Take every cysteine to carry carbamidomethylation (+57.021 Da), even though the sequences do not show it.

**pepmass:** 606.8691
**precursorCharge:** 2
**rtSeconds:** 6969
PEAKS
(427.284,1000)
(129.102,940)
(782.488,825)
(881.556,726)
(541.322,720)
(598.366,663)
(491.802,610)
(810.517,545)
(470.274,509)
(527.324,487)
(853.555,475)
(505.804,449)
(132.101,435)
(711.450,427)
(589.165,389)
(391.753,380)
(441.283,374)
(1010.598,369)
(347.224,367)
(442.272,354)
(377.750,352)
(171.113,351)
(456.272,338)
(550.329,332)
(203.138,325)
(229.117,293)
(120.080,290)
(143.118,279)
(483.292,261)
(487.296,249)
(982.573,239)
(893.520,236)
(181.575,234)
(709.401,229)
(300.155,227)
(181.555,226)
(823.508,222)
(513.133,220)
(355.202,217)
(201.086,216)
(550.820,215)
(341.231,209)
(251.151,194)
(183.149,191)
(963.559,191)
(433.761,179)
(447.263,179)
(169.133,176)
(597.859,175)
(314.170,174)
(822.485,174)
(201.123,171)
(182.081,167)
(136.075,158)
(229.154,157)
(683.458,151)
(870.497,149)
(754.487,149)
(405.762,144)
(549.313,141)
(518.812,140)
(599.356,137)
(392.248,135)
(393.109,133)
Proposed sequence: RAIEKLAVEAL (prob. 99%)
Modifications: none
Formula: C54H97N15O16
Source protein: Creatine kinase B-type (CKB, P12277)
Residues: 152-162
Taxon: Homo sapiens
Precursor neutral mass: 1211.724 Da
Termini: one end was not made by the enzyme
Residues whose order the peaks leave open: R1-I3
Peak assignments:
132.101: y1
203.138: y2
341.231: b3
470.274: b4
598.366: b5
711.450: b6
782.488: b7
391.753: b7^2+
881.556: b8
441.283: b8^2+
1010.598: b9
505.804: b9^2+
541.322: b10^2+
314.170: y3-18
347.224: b6-18^2+
683.458: a6
853.555: a8
597.859: precursor-18^2+
300.155: int(AVE)

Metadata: In terms of species, the sample is from Homo sapiens. Digestion was done with chymotrypsin. These are HCD spectra acquired on Orbitrap Eclipse.